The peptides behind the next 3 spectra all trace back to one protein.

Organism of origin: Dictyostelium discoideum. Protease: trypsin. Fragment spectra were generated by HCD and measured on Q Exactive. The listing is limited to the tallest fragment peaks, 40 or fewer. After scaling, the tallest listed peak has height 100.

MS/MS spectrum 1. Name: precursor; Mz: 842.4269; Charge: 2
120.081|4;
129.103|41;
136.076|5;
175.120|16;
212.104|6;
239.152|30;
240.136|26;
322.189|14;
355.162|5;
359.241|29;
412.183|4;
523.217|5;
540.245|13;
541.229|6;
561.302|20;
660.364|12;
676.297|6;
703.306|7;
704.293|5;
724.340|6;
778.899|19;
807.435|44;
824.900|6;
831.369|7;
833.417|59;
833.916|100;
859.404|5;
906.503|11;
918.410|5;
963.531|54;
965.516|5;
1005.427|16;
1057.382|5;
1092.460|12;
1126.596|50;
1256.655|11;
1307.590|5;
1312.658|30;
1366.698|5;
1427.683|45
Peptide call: QKDGEYGVFVSDIAR
Match probability: 0.99
Identified fragments:
imm. F	120.081
imm. Y	136.076
y1	175.120
b2-H2O	239.152
b2-NH3	240.136
b3-NH3	355.162
y3	359.241
b4-NH3	412.183
b5-H2O	540.245
b5-NH3	541.229
y5	561.302
y6	660.364
b6-H2O	703.306
b6-NH3	704.293
y7	807.435
parent-H2O 2+	833.417
parent-NH3 2+	833.916
b8-H2O	859.404
y8	906.503
y9	963.531
y10	1126.596
b12-H2O	1307.590
y12	1312.658
y13	1427.683

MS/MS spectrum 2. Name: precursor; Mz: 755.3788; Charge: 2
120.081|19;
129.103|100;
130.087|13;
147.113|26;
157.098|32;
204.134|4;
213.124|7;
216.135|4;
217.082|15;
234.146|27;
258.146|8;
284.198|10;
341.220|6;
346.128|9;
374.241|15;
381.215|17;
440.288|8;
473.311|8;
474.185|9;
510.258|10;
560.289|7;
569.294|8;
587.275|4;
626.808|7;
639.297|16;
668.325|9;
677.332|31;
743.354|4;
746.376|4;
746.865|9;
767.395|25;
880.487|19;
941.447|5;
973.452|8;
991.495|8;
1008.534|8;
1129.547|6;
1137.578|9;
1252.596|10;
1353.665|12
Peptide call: GVTDEQLKEEFSK
Match probability: 0.99
Identified fragments:
imm. F	120.081
a2	129.103
y1-NH3	130.087
y1	147.113
b2	157.098
y2-H2O	216.135
int(TD)	217.082
y2	234.146
b3	258.146
int(TDE)	346.128
y3	381.215
int(TDEQ)	474.185
y4	510.258
y9-H2O 2+	560.289
y9 2+	569.294
y10 2+	626.808
y5	639.297
y11-H2O 2+	668.325
y11 2+	677.332
b7	743.354
parent-H2O 2+	746.376
parent-NH3 2+	746.865
y6	767.395
y7	880.487
y8	1008.534
b10	1129.547
y9	1137.578
y10	1252.596
y11	1353.665

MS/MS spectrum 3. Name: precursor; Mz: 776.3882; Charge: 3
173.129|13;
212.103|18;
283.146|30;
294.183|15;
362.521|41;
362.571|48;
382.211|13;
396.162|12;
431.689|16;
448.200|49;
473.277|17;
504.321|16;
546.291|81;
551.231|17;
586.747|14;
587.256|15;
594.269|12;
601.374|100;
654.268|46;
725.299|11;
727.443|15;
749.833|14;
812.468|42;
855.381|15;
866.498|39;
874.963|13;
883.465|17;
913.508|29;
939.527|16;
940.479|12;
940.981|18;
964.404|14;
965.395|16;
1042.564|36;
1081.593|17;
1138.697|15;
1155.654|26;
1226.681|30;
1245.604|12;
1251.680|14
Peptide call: FYHMADAQHAIETPNPPLFK
Match probability: 0.99
Identified fragments:
int(PN)	212.103
a2	283.146
y2	294.183
b3	448.200
y4	504.321
b9 2+	551.231
b10 2+	586.747
y5	601.374
b13-NH3 2+	749.833
y7	812.468
b15-NH3 2+	855.381
y16 2+	874.963
y8	913.508
y17 2+	940.479
y17 2+ M+1	940.981
b8	964.404
y9	1042.564
y10	1155.654
y11	1226.681

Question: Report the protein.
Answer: RNA-binding region RNP-1 domain-containing protein (DDB_G0279539, B0G128).

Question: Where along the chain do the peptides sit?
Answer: QKDGEYGVFVSDIAR (5-19), GVTDEQLKEEFSK (20-32), FYHMADAQHAIETPNPPLFK (58-77).

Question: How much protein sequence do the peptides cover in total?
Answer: In residues: 48 of 373, or 13%.